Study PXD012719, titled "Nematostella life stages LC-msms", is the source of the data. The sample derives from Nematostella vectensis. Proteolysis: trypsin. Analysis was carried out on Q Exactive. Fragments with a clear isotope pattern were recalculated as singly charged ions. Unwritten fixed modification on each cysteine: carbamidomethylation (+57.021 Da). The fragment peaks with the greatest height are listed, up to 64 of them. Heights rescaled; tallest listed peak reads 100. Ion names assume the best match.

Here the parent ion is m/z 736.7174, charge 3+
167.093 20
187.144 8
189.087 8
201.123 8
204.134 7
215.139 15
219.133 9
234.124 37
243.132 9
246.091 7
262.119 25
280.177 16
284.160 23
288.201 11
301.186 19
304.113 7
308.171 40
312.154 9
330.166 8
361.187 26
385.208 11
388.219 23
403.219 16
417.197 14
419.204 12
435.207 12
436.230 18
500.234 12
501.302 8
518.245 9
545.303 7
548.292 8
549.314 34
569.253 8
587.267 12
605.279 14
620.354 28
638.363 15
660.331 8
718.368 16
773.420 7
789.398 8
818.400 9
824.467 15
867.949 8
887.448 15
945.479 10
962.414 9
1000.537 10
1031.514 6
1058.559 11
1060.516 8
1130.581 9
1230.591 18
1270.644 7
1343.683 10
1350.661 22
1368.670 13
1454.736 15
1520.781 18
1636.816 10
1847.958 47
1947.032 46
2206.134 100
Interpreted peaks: 204.13 (y2+) | 301.19 (y3+) | 388.22 (y4+) | 501.30 (y5+) | 638.36 (y6+) | 824.47 (y8+) | 1520.78 (y16+) | 818.40 (y17++) | 867.95 (y18++) | 1847.96 (y19+) | 1947.03 (y20+) | 262.12 (b2+) | 361.19 (b3+) | 1031.51 (b21++) | 284.16 (y3-NH3+) | 620.35 (y6-H2O+) | 945.48 (b19-H2O++) | 234.12 (a2+)
Top hit: NFVLVDHGGSSGTISVHISPGK - secure
Modifications: none
Precursor error: -1.4 ppm
Matched intensity: 36%
Bond coverage: 12 of 21
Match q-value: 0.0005
Protein: Endoglycoceramidase (NEMVEDRAFT_v1g202599, A7RV54)
Taxon: Nematostella vectensis
Residues whose order the peaks leave open: N1-F2, H7-I14, S15-V16